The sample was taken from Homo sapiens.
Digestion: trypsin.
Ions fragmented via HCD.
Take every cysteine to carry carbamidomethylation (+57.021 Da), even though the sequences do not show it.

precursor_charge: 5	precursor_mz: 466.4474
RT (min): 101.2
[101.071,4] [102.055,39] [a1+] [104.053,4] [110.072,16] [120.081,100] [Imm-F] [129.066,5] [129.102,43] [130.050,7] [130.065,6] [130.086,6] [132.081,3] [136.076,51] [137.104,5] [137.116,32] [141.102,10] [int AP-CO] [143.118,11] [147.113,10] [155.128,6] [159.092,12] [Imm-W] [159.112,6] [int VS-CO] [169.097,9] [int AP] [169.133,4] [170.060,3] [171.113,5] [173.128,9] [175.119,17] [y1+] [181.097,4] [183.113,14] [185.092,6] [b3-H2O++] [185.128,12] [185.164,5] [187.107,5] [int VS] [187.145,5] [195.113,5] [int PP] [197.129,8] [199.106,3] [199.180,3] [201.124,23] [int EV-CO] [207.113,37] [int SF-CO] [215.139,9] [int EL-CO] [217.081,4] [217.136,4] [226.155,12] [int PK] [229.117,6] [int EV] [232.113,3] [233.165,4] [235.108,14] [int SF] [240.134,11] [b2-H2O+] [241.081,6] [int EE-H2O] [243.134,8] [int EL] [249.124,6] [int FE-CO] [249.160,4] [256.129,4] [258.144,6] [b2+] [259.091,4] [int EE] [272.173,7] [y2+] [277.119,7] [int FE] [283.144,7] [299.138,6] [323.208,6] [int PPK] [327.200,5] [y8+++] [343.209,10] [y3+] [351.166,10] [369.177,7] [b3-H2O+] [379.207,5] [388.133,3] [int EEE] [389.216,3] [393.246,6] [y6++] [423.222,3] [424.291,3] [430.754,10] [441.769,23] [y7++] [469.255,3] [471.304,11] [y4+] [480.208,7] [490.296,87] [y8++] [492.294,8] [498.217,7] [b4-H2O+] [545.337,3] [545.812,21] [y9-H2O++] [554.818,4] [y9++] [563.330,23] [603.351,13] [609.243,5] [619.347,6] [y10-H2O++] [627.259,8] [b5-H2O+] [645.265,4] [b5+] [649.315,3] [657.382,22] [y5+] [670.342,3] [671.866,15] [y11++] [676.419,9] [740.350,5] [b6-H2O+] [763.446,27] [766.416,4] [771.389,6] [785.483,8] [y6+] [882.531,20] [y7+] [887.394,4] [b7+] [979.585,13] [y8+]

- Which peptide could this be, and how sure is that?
  EKEEELEVSFEPPKWKAPR (99%)

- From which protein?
  2'-5'-oligoadenylate synthase 2 (OAS2, P29728), residues 445 to 463.

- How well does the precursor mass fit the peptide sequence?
  Theory gives m/z 466.4432; the error is then +8.9 ppm.

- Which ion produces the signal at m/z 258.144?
  m/z 258.144: b2+, the first 2 residues (EK), charge 1+.